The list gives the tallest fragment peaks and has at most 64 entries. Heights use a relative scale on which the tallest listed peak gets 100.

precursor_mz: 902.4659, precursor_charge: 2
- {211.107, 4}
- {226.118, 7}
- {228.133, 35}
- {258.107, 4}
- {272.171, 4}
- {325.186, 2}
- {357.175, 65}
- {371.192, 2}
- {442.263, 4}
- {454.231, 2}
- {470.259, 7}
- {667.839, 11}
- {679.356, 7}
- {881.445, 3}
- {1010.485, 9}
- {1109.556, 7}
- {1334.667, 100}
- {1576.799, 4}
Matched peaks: 272.171 = y2 +PR | 679.356 = y5 +PFY | 881.445 = y7 +TT | 1010.485 = y8 +E | 1109.556 = y9 +V | 1334.667 = y11 +PQ | 667.839 = y11^2+ | 1576.799 = y13 +EI | 228.133 = b2 +VQ | 357.175 = b3 +E | 470.259 = b4 +I | 211.107 = b2-NH3 | 442.263 = a4 | 226.118 = int PQ | 258.107 = int QE | 325.186 = int PQV | 371.192 = int QEI | 454.231 = int PQVE
First choice: VQEIPQVETTPFYPR (99%)
Modified residues: none
Calculated monoisotopic mass: 1802.9203 Da
Precursor error: -1.7 ppm
Matched intensity: 100%
Backbone bonds with an ion: 8 of 14
Protein: GDP-mannose 4,6-dehydratase (gmd, Q88LX8)
Measured neutral mass: 1802.917 Da
Order not fixed by the main ion series: V1-Q2, P5-Q6, P11-Y13, P14-R15

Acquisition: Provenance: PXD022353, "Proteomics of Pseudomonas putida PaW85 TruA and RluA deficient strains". The sample was sourced from Pseudomonas putida KT2440. The sample: strain: PaW85 (KT2440 isogenic); material: whole cells; genotype: rluA deletion; medium: M9 glucose + casamino acids; time: mid-log phase. The digestion used trypsin. The experiment used LTQ Orbitrap XL as its mass spectrometer.